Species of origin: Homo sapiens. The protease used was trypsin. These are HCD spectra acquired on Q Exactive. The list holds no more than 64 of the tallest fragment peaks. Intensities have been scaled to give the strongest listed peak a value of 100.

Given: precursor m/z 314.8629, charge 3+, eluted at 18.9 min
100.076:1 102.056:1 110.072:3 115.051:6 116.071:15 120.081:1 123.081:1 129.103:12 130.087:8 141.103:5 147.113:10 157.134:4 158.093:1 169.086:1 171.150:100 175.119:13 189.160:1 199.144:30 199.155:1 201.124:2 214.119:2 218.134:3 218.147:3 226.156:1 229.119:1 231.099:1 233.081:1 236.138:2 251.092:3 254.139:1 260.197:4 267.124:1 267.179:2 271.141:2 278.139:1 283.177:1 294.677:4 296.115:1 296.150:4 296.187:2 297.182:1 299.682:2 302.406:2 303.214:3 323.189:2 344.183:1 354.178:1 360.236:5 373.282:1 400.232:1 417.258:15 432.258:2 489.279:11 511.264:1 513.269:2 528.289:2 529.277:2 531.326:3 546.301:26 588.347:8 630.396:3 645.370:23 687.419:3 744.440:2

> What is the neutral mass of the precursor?
941.567 Da, where the mass equals 3 times (m/z − 1.00728).

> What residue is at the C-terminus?
Arginine, i.e. R.

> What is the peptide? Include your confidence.
VVVVEK[GG]R 0.99

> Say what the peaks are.
102.056 = imm E | 158.093 = y1-NH3 | 171.150 = a2 | 175.119 = y1 | 199.144 = b2 | 201.124 = int VE-CO | 229.119 = int VE | 323.189 = y4^2 | 400.232 = y2-NH3 | 417.258 = y2 | 528.289 = y3-H2O | 529.277 = y3-NH3 | 546.301 = y3 | 645.370 = y4 | 744.440 = y5

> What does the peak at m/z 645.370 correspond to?
The peak at m/z 645.370 is y4: the last 4 residues (VEKR), charge 1+.

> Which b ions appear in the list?
b2.

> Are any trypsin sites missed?
No missed cleavages.